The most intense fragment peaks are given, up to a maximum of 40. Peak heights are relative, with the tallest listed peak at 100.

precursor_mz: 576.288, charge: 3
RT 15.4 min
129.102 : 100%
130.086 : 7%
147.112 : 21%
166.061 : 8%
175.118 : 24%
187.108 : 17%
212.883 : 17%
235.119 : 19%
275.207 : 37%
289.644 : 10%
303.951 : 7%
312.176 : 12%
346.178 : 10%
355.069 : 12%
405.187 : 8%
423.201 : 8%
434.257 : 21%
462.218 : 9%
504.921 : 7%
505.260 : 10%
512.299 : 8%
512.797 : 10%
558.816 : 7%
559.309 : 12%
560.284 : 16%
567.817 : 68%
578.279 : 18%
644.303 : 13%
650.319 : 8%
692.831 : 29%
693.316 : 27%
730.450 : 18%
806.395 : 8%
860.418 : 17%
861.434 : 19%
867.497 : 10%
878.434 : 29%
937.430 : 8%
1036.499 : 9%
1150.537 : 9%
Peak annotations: y1 175.118, y2 312.176, y4 578.279, y4^2+ 289.644, y5 693.316, y6 806.395, y7 937.430, y8 1036.499, y9 1150.537, y10^2+ 644.303, y11^2+ 692.831, y12^3+ 504.921, b6^2+ 346.178, b5-NH3 560.284, a2 187.108, y12^3+ isotope 505.260
Peptide call: DVKPHNVMIDHEHR
Estimated probability: 0.99
PTMs: none | Formula: C73H115N25O22S | Calculated mass: 1725.8369 Da | Share of listed intensity explained: 32% | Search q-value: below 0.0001 | Neutral mass: 1725.842 Da | Order not shown by the fragments: D1-V2, H11-E12

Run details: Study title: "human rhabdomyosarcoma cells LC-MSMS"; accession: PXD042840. The sample is from Homo sapiens. Sample details: strain: RD cell line; EV-A71 strain H; material: cells; medium: DMEM with 2% FBS; treatment: EV-A71 infection + vehicle (PBS); dose: MOI 0.01; time: 24 h. The proteins were cleaved with trypsin. Spectra were acquired by HCD fragmentation; the instrument was Q Exactive HF.